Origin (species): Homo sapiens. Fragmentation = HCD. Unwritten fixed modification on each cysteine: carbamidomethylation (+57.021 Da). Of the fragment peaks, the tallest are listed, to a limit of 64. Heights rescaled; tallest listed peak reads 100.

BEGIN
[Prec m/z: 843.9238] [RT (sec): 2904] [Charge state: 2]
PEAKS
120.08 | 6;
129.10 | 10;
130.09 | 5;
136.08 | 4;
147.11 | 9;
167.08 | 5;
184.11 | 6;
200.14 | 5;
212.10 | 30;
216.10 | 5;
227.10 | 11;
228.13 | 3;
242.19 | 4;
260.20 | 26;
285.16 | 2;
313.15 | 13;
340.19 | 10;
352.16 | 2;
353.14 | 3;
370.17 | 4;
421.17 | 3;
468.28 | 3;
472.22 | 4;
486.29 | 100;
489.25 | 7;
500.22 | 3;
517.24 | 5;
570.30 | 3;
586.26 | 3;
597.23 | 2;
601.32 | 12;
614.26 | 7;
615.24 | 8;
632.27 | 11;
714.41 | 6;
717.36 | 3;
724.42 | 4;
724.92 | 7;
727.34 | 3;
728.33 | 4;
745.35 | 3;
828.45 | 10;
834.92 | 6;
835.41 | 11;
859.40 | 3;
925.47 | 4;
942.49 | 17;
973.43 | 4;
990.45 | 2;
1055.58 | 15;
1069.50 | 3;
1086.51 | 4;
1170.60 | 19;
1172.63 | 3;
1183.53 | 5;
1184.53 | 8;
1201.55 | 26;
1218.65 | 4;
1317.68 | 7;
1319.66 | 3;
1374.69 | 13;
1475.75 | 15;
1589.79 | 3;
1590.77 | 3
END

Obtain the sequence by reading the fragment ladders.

Precursor m/z = 843.9238, charge = 2+, neutral mass = 1685.833 Da.

The y series goes from the C-terminus, and its starting value is water plus a proton (19.018):
y1 147.11: +128.09 = K
y2 260.20: +113.09 = L/I
y4 486.29: +226.09 = possibly E + P (order not shown)
y5 601.32: +115.03 = D
y6 714.41: +113.09 = L/I
y7 828.45: +114.04 = N
y8 942.49: +114.04 = N
y9 1055.58: +113.09 = L/I
y10 1170.60: +115.02 = D
y11 1317.68: +147.08 = F
y12 1374.69: +57.01 = G
y13 1475.75: +101.06 = T
y14 1589.79: +114.04 = N
Beyond the last y ion, up to the whole peptide (MH+): 97.05 = P

For the b series, read from the N-terminus and start from a proton (1.007):
b2 212.10: +211.09 = possibly N + P (order not shown)
b3 313.15: +101.05 = T
b4 370.17: +57.02 = G
b5 517.24: +147.07 = F
b6 632.27: +115.03 = D
b8 859.40: +227.13 = possibly A + R, or L/I + N, or Q + V (order not shown)
b9 973.43: +114.03 = N
b11 1201.55: +228.12 = possibly D + L/I, or E + V (order not shown)

So far the sequence reads PNTGFDLNNLD<gap 226.09>LK, with masses in place of the unread parts. L = Leu or Ile.

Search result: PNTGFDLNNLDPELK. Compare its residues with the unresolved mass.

226.09 Da is PE, whose residues add up to 226.095.
The peptide's calculated mass is 1685.826 Da.

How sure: 99%
Marked peaks: 120.08 is Imm-F | 129.10 is y1-H2O | 130.09 is y1-NH3 | 147.11 is y1 | 184.11 is a2 | 200.14 is int(LN-CO) | 212.10 is b2 | 216.10 is int(NT) | 227.10 is int(PE) | 228.13 is int(LN) | 242.19 is y2-H2O | 260.20 is y2 | 285.16 is a3 | 313.15 is b3 | 340.19 is int(PEL) | 352.16 is b4-H2O | 353.14 is b4-NH3 | 370.17 is b4 | 421.17 is int(TGFD) | 468.28 is y4-H2O | 486.29 is y4 | 489.25 is a5 | 517.24 is b5 | 601.32 is y5 | 614.26 is b6-H2O | 615.24 is b6-NH3 | 632.27 is b6 | 714.41 is y6 | 727.34 is b7-H2O | 728.33 is b7-NH3 | 828.45 is y7 | 834.92 is prec-H2O 2+ | 835.41 is prec-NH3 2+ | 859.40 is b8 | 925.47 is y8-NH3 | 942.49 is y8 | 973.43 is b9 | 1055.58 is y9 | 1069.50 is b10-NH3 | 1170.60 is y10 | 1183.53 is b11-H2O | 1184.53 is b11-NH3 | 1201.55 is b11 | 1317.68 is y11 | 1374.69 is y12 | 1475.75 is y13 | 1589.79 is y14